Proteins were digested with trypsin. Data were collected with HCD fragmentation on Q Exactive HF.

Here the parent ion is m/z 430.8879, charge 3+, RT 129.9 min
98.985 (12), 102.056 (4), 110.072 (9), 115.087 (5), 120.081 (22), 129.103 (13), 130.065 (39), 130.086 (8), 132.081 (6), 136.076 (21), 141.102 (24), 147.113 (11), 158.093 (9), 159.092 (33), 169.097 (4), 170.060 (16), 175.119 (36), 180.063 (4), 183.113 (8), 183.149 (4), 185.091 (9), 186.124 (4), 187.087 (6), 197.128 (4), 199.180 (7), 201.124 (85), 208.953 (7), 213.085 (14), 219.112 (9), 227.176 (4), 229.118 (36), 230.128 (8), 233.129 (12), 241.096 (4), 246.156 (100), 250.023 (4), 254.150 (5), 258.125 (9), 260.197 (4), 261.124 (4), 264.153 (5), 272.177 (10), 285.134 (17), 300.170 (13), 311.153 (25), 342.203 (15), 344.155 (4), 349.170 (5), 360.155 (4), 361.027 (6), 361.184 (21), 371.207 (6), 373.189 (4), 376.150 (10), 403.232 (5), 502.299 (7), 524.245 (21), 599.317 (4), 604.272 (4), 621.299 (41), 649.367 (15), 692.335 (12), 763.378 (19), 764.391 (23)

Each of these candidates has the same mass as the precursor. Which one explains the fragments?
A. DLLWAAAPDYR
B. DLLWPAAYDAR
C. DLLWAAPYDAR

The answer is C.

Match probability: 99%
Marked peaks: 136.08 [immonium Y] | 141.10 [int. AP-CO] | 158.09 [y(1)-NH3] | 159.09 [immonium W] | 169.10 [int. AP] | 175.12 [y(1)] | 199.18 [int. LL-CO] | 201.12 [a(2)] | 227.18 [int. LL] | 229.12 [b(2)] | 230.13 [int. WA-CO] | 233.13 [int. PY-CO] | 246.16 [y(2)] | 258.13 [int. WA] | 261.12 [int. PY] | 272.18 [int. LW-CO] | 300.17 [int. LW] | 311.15 [y(5)++] | 342.20 [b(3)] | 344.16 [y(3)-NH3] | 361.18 [y(3)] | 371.21 [int. LWA] | 373.19 [y(7)-H2O++] | 376.15 [int. PYD] | 524.25 [y(4)] | 599.32 [b(5)] | 604.27 [y(5)-NH3] | 621.30 [y(5)] | 692.34 [y(6)] | 763.38 [y(7)]